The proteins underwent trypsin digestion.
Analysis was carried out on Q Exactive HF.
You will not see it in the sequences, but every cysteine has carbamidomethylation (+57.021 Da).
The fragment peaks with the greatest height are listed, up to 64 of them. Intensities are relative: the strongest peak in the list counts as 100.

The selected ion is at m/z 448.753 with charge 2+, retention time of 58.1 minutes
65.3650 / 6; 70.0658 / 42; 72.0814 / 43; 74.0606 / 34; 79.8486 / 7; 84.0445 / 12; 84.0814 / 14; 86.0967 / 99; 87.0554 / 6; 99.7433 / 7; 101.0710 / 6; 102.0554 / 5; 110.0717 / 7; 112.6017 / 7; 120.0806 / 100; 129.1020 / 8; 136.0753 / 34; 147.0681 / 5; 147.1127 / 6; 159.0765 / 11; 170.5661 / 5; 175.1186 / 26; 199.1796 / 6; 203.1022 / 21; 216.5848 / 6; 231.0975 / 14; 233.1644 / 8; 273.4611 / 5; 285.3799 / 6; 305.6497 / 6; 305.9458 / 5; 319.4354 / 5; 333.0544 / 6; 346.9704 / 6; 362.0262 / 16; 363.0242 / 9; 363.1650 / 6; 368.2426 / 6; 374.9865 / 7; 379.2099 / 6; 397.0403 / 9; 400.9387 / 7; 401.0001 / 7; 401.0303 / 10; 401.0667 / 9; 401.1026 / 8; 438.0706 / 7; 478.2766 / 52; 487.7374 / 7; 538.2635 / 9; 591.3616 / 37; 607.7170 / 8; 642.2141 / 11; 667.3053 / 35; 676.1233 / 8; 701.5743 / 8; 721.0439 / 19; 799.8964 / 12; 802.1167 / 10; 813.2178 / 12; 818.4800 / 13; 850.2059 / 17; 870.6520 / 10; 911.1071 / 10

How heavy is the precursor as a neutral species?
895.491 Da, i.e. (m/z − 1.00728) × 2.

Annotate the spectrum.
120.08 is imm(F); 86.10 is imm(L/I); 478.28 is y4; 72.08 is imm(V); 591.36 is y5; 74.06 is a1; 175.12 is y1; 159.08 is b2

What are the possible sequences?
TGFLGFVR (fairly confident, 95%)

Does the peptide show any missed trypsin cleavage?
None were missed.